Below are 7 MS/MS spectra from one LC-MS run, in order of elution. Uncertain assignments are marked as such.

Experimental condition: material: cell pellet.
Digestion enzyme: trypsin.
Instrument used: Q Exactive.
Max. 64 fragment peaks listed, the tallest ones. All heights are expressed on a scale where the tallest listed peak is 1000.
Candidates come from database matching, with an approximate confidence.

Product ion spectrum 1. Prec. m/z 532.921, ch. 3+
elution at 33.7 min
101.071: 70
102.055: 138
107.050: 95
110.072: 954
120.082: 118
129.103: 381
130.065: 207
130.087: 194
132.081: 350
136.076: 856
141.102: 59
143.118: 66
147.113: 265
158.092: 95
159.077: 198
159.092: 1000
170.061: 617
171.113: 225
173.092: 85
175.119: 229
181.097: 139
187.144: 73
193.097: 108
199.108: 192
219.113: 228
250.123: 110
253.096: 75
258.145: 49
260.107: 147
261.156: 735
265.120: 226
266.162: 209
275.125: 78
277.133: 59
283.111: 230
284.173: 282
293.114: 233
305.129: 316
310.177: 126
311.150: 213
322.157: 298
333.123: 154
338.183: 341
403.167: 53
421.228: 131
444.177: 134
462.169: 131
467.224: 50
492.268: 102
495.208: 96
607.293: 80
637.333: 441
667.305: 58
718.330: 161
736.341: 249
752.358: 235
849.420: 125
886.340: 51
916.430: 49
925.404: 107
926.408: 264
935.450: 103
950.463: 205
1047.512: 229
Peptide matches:
#1 WYEAPTLEDAHHK - 99%
Ion assignments:
101.071: 70 (unassigned)
102.055: 138 (Imm-E)
107.050: 95 (unassigned)
110.072: 954 (Imm-H)
120.082: 118 (unassigned)
129.103: 381 (y1-H2O)
130.065: 207 (unassigned)
130.087: 194 (y1-NH3)
132.081: 350 (unassigned)
136.076: 856 (Imm-Y)
141.102: 59 (unassigned)
143.118: 66 (unassigned)
147.113: 265 (y1)
158.092: 95 (unassigned)
159.077: 198 (unassigned)
159.092: 1000 (Imm-W)
170.061: 617 (unassigned)
171.113: 225 (unassigned)
173.092: 85 (unassigned)
175.119: 229 (unassigned)
181.097: 139 (unassigned)
187.144: 73 (unassigned)
193.097: 108 (unassigned)
199.108: 192 (unassigned)
219.113: 228 (unassigned)
250.123: 110 (unassigned)
253.096: 75 (unassigned)
258.145: 49 (unassigned)
260.107: 147 (unassigned)
261.156: 735 (unassigned)
265.120: 226 (unassigned)
266.162: 209 (y2-H2O)
275.125: 78 (unassigned)
277.133: 59 (unassigned)
283.111: 230 (unassigned)
284.173: 282 (y2)
293.114: 233 (unassigned)
305.129: 316 (unassigned)
310.177: 126 (unassigned)
311.150: 213 (unassigned)
322.157: 298 (a2)
333.123: 154 (unassigned)
338.183: 341 (unassigned)
403.167: 53 (unassigned)
421.228: 131 (y3)
444.177: 134 (unassigned)
462.169: 131 (unassigned)
467.224: 50 (y8-NH3(2+))
492.268: 102 (y4)
495.208: 96 (unassigned)
607.293: 80 (y5)
637.333: 441 (unassigned)
667.305: 58 (unassigned)
718.330: 161 (y6-H2O)
736.341: 249 (y6)
752.358: 235 (unassigned)
849.420: 125 (y7)
886.340: 51 (unassigned)
916.430: 49 (unassigned)
925.404: 107 (unassigned)
926.408: 264 (unassigned)
935.450: 103 (unassigned)
950.463: 205 (y8)
1047.512: 229 (y9)

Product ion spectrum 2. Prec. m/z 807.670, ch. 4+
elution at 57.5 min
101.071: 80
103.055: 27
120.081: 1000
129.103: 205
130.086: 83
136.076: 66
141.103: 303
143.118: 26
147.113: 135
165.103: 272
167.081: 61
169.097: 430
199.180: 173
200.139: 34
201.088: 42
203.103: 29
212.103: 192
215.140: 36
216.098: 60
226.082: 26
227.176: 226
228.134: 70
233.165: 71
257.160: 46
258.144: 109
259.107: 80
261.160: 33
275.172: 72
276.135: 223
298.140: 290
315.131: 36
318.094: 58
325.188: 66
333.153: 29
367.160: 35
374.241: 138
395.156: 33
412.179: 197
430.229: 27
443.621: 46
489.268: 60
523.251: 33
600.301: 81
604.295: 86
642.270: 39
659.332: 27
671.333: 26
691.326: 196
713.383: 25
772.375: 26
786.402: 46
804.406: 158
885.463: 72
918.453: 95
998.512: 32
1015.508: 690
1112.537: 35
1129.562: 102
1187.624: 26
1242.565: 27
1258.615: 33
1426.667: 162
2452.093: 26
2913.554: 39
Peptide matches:
#1 FQGGTTLVLTAKEDAVGIPAENPNLSDDVQK - 90%
Ion assignments:
101.071: 80 (Imm-Q)
103.055: 27 (unassigned)
120.081: 1000 (Imm-F)
129.103: 205 (y1-H2O)
130.086: 83 (y1-NH3)
136.076: 66 (unassigned)
141.103: 303 (int PA-CO)
143.118: 26 (unassigned)
147.113: 135 (y1)
165.103: 272 (unassigned)
167.081: 61 (unassigned)
169.097: 430 (int PA)
199.180: 173 (unassigned)
200.139: 34 (int AK)
201.088: 42 (int AE)
203.103: 29 (int TT)
212.103: 192 (int NP)
215.140: 36 (int TL)
216.098: 60 (int GGT)
226.082: 26 (unassigned)
227.176: 226 (unassigned)
228.134: 70 (int NL)
233.165: 71 (unassigned)
257.160: 46 (y2-H2O)
258.144: 109 (y2-NH3)
259.107: 80 (b2-NH3)
261.160: 33 (unassigned)
275.172: 72 (y2)
276.135: 223 (b2)
298.140: 290 (int PAE)
315.131: 36 (int AEN)
318.094: 58 (int SDD)
325.188: 66 (int PNL)
333.153: 29 (b3)
367.160: 35 (unassigned)
374.241: 138 (y3)
395.156: 33 (unassigned)
412.179: 197 (unassigned)
430.229: 27 (int TAKE)
443.621: 46 (unassigned)
489.268: 60 (y4)
523.251: 33 (unassigned)
600.301: 81 (unassigned)
604.295: 86 (y5)
642.270: 39 (int PNLSDD)
659.332: 27 (unassigned)
671.333: 26 (unassigned)
691.326: 196 (y6)
713.383: 25 (unassigned)
772.375: 26 (unassigned)
786.402: 46 (unassigned)
804.406: 158 (y7)
885.463: 72 (unassigned)
918.453: 95 (y8)
998.512: 32 (unassigned)
1015.508: 690 (y9)
1112.537: 35 (unassigned)
1129.562: 102 (y10)
1187.624: 26 (unassigned)
1242.565: 27 (unassigned)
1258.615: 33 (unassigned)
1426.667: 162 (unassigned)
2452.093: 26 (unassigned)
2913.554: 39 (unassigned)

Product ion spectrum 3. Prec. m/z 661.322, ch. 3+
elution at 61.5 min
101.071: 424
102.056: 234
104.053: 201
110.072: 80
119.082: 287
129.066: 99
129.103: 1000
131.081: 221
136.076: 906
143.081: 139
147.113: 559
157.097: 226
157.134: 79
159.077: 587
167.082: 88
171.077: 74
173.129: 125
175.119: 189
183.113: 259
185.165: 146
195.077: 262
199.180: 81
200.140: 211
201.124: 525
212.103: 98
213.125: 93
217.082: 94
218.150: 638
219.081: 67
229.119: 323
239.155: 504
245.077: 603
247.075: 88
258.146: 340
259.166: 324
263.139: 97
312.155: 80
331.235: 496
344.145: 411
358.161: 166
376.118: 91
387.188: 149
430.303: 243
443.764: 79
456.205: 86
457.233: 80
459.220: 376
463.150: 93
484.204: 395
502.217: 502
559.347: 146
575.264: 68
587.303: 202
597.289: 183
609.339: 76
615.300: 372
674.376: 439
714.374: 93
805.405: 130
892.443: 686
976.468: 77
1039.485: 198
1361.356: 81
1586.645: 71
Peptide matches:
#1 TGVEDIVTQM(ox)SMDEVLAK - 99%
Ion assignments:
101.071: 424 (Imm-Q)
102.056: 234 (Imm-E)
104.053: 201 (Imm-M)
110.072: 80 (unassigned)
119.082: 287 (unassigned)
129.066: 99 (unassigned)
129.103: 1000 (y1-H2O)
131.081: 221 (a2)
136.076: 906 (unassigned)
143.081: 139 (unassigned)
147.113: 559 (y1)
157.097: 226 (int GV)
157.134: 79 (unassigned)
159.077: 587 (b2)
167.082: 88 (unassigned)
171.077: 74 (unassigned)
173.129: 125 (unassigned)
175.119: 189 (unassigned)
183.113: 259 (unassigned)
185.165: 146 (unassigned)
195.077: 262 (unassigned)
199.180: 81 (unassigned)
200.140: 211 (y2-H2O)
201.124: 525 (y2-NH3)
212.103: 98 (unassigned)
213.125: 93 (unassigned)
217.082: 94 (int ED-CO)
218.150: 638 (y2)
219.081: 67 (int SM)
229.119: 323 (int VE)
239.155: 504 (unassigned)
245.077: 603 (int ED)
247.075: 88 (int MD)
258.146: 340 (b3)
259.166: 324 (unassigned)
263.139: 97 (unassigned)
312.155: 80 (unassigned)
331.235: 496 (y3)
344.145: 411 (int VED)
358.161: 166 (int EDI)
376.118: 91 (int MDE)
387.188: 149 (b4)
430.303: 243 (y4)
443.764: 79 (unassigned)
456.205: 86 (unassigned)
457.233: 80 (int VEDI)
459.220: 376 (unassigned)
463.150: 93 (int SMDE)
484.204: 395 (b5-H2O)
502.217: 502 (b5)
559.347: 146 (y5)
575.264: 68 (y10-H2O(2+))
587.303: 202 (a6)
597.289: 183 (b6-H2O)
609.339: 76 (unassigned)
615.300: 372 (b6)
674.376: 439 (y6)
714.374: 93 (b7)
805.405: 130 (unassigned)
892.443: 686 (y8)
976.468: 77 (unassigned)
1039.485: 198 (y9)
1361.356: 81 (unassigned)
1586.645: 71 (unassigned)

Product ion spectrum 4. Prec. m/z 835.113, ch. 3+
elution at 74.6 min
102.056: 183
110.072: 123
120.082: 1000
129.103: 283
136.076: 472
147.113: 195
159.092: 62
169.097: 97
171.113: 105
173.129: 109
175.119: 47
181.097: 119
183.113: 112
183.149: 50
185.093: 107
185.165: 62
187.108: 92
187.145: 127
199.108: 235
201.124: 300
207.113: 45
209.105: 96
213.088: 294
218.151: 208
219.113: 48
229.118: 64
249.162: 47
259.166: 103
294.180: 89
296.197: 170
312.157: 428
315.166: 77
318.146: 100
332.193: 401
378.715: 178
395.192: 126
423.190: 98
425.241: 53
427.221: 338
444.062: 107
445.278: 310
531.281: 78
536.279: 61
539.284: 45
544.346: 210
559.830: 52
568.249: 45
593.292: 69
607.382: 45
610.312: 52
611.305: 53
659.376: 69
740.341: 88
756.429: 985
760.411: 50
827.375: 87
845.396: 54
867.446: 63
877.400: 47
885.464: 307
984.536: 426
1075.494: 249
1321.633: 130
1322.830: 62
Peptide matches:
#1 ISIPTLDTTESFTIVEPDVINAK - 90%
Ion assignments:
102.056: 183 (Imm-E)
110.072: 123 (unassigned)
120.082: 1000 (Imm-F)
129.103: 283 (y1-H2O)
136.076: 472 (unassigned)
147.113: 195 (y1)
159.092: 62 (unassigned)
169.097: 97 (unassigned)
171.113: 105 (int PT-CO)
173.129: 109 (a2)
175.119: 47 (unassigned)
181.097: 119 (int PT-H2O)
183.113: 112 (b2-H2O)
183.149: 50 (unassigned)
185.093: 107 (int PD-CO)
185.165: 62 (unassigned)
187.108: 92 (unassigned)
187.145: 127 (unassigned)
199.108: 235 (int PT)
201.124: 300 (b2)
207.113: 45 (unassigned)
209.105: 96 (unassigned)
213.088: 294 (int PD)
218.151: 208 (y2)
219.113: 48 (unassigned)
229.118: 64 (int LD)
249.162: 47 (unassigned)
259.166: 103 (unassigned)
294.180: 89 (unassigned)
296.197: 170 (b3-H2O)
312.157: 428 (int PDV)
315.166: 77 (y3-NH3)
318.146: 100 (unassigned)
332.193: 401 (y3)
378.715: 178 (y7(2+))
395.192: 126 (unassigned)
423.190: 98 (unassigned)
425.241: 53 (int PDVI)
427.221: 338 (int PTLD)
444.062: 107 (unassigned)
445.278: 310 (y4)
531.281: 78 (unassigned)
536.279: 61 (unassigned)
539.284: 45 (int PDVIN)
544.346: 210 (y5)
559.830: 52 (unassigned)
568.249: 45 (unassigned)
593.292: 69 (unassigned)
607.382: 45 (b6-H2O)
610.312: 52 (unassigned)
611.305: 53 (unassigned)
659.376: 69 (y6)
740.341: 88 (unassigned)
756.429: 985 (y7)
760.411: 50 (unassigned)
827.375: 87 (unassigned)
845.396: 54 (unassigned)
867.446: 63 (unassigned)
877.400: 47 (unassigned)
885.464: 307 (y8)
984.536: 426 (y9)
1075.494: 249 (unassigned)
1321.633: 130 (unassigned)
1322.830: 62 (unassigned)

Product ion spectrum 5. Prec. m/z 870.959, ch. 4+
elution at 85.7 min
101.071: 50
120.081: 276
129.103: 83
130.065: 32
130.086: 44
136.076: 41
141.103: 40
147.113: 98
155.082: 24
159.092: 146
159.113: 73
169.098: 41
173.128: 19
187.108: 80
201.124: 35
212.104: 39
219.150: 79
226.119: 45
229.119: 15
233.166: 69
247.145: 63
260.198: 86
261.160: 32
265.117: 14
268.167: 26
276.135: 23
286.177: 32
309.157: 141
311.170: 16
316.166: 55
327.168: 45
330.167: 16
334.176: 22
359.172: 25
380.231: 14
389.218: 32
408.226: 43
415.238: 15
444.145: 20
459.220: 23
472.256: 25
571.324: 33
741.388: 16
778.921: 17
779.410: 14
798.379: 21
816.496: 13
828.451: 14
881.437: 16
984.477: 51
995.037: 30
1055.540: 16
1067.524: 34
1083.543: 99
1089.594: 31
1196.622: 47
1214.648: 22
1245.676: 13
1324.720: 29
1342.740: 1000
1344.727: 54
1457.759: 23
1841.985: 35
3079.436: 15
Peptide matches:
#1 LFQTVEYWPAGTVFVSVVDPGVGTDRDSVVLK - 90%
Ion assignments:
101.071: 50 (Imm-Q)
120.081: 276 (Imm-F)
129.103: 83 (y1-H2O)
130.065: 32 (unassigned)
130.086: 44 (y1-NH3)
136.076: 41 (Imm-Y)
141.103: 40 (int PA-CO)
147.113: 98 (y1)
155.082: 24 (int PG)
159.092: 146 (Imm-W)
159.113: 73 (int VS-CO)
169.098: 41 (int PA)
173.128: 19 (int TV-CO)
187.108: 80 (int VS)
201.124: 35 (int TV)
212.104: 39 (unassigned)
219.150: 79 (int VF-CO)
226.119: 45 (int PAG)
229.119: 15 (int VE)
233.166: 69 (a2)
247.145: 63 (int VF)
260.198: 86 (y2)
261.160: 32 (b2)
265.117: 14 (unassigned)
268.167: 26 (int VSV-H2O)
276.135: 23 (int FQ)
286.177: 32 (int VSV)
309.157: 141 (unassigned)
311.170: 16 (int PGVG)
316.166: 55 (int FVS-H2O)
327.168: 45 (int PAGT)
330.167: 16 (int TVE)
334.176: 22 (int FVS)
359.172: 25 (unassigned)
380.231: 14 (unassigned)
389.218: 32 (b3)
408.226: 43 (unassigned)
415.238: 15 (unassigned)
444.145: 20 (unassigned)
459.220: 23 (unassigned)
472.256: 25 (b4-H2O)
571.324: 33 (b5-H2O)
741.388: 16 (unassigned)
778.921: 17 (y15(2+))
779.410: 14 (unassigned)
798.379: 21 (unassigned)
816.496: 13 (y7)
828.451: 14 (y16(2+))
881.437: 16 (b7)
984.477: 51 (unassigned)
995.037: 30 (y19(2+))
1055.540: 16 (unassigned)
1067.524: 34 (b8)
1083.543: 99 (unassigned)
1089.594: 31 (y10)
1196.622: 47 (unassigned)
1214.648: 22 (unassigned)
1245.676: 13 (y12)
1324.720: 29 (y13-H2O)
1342.740: 1000 (y13)
1344.727: 54 (unassigned)
1457.759: 23 (y14)
1841.985: 35 (y18)
3079.436: 15 (unassigned)

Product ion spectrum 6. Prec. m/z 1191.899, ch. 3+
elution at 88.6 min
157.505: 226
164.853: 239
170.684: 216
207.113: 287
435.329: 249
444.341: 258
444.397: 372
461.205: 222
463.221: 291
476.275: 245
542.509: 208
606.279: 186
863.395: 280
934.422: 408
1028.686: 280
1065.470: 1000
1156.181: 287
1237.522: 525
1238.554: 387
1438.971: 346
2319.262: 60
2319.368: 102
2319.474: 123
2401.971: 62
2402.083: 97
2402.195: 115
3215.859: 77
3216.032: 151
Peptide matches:
#1 SFVEVYESVNQISQQEEQIVTAMAEQENTSR - 60%
Ion assignments:
157.505: 226 (unassigned)
164.853: 239 (unassigned)
170.684: 216 (unassigned)
207.113: 287 (a2)
435.329: 249 (unassigned)
444.341: 258 (unassigned)
444.397: 372 (unassigned)
461.205: 222 (unassigned)
463.221: 291 (b4)
476.275: 245 (unassigned)
542.509: 208 (unassigned)
606.279: 186 (y5)
863.395: 280 (y7)
934.422: 408 (y8)
1028.686: 280 (unassigned)
1065.470: 1000 (y9)
1156.181: 287 (unassigned)
1237.522: 525 (unassigned)
1238.554: 387 (unassigned)
1438.971: 346 (unassigned)
2319.262: 60 (unassigned)
2319.368: 102 (unassigned)
2319.474: 123 (unassigned)
2401.971: 62 (unassigned)
2402.083: 97 (y21-H2O)
2402.195: 115 (unassigned)
3215.859: 77 (unassigned)
3216.032: 151 (unassigned)

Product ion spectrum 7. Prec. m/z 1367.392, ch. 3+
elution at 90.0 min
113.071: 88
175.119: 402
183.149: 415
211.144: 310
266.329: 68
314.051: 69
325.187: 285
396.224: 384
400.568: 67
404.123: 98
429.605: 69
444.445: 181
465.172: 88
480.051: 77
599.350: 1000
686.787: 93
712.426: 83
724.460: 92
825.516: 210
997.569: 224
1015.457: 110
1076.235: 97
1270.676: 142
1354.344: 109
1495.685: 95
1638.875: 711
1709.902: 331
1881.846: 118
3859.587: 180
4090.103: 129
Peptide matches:
#1 GMPLIDRPLTISGGAC(cam)ENPINAIAPIGTC(cam)IGDLIPEVVR - 60%
Ion assignments:
113.071: 88 (unassigned)
175.119: 402 (y1)
183.149: 415 (int PL-CO)
211.144: 310 (int PL)
266.329: 68 (unassigned)
314.051: 69 (unassigned)
325.187: 285 (int NPI)
396.224: 384 (int PINA)
400.568: 67 (unassigned)
404.123: 98 (int C(cam)EN)
429.605: 69 (unassigned)
444.445: 181 (unassigned)
465.172: 88 (unassigned)
480.051: 77 (unassigned)
599.350: 1000 (y5)
686.787: 93 (unassigned)
712.426: 83 (y6)
724.460: 92 (unassigned)
825.516: 210 (y7)
997.569: 224 (y9)
1015.457: 110 (unassigned)
1076.235: 97 (unassigned)
1270.676: 142 (y11)
1354.344: 109 (unassigned)
1495.685: 95 (unassigned)
1638.875: 711 (y15)
1709.902: 331 (y16)
1881.846: 118 (unassigned)
3859.587: 180 (unassigned)
4090.103: 129 (unassigned)